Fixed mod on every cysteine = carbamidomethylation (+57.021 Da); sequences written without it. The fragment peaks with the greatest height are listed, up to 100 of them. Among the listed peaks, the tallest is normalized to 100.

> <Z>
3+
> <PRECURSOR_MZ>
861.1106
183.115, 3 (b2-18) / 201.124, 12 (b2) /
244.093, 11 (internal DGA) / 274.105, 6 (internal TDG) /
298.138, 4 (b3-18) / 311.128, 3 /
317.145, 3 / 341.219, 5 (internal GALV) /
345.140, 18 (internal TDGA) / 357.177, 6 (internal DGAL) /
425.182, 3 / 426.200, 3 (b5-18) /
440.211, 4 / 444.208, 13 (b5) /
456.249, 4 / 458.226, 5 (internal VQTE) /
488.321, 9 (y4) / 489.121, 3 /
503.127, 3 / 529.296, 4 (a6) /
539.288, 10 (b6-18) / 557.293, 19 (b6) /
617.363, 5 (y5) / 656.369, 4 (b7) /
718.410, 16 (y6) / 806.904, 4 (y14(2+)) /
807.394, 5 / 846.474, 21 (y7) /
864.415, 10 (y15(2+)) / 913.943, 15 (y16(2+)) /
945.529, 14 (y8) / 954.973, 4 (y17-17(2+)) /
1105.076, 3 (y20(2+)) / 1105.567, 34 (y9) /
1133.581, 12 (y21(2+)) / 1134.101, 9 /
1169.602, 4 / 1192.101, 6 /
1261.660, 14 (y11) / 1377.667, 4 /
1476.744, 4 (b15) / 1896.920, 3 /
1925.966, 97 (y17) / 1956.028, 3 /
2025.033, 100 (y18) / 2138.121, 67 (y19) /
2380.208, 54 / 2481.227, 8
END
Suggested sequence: VTDGALVVVDTVEGVCVQTETVLR + a sodium ion in place of a proton (+21.982 Da) (site open) - very likely, 90%
Observed mass: 2580.310 Da

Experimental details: The sample was taken from Verticillium dahliae JR2. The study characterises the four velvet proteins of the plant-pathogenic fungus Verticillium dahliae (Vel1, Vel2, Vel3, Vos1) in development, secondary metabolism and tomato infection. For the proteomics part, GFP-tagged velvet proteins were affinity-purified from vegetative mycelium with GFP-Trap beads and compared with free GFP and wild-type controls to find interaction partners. The sample: strain: JR2; material: mycelium; medium: potato dextrose medium; time: 72 h growth; extract: GFP-Trap affinity pull-down. The sample was digested using trypsin. Instrument: Q Exactive HF. Fragment m/z values are singly charged equivalents where a charge could be assigned, and as recorded otherwise.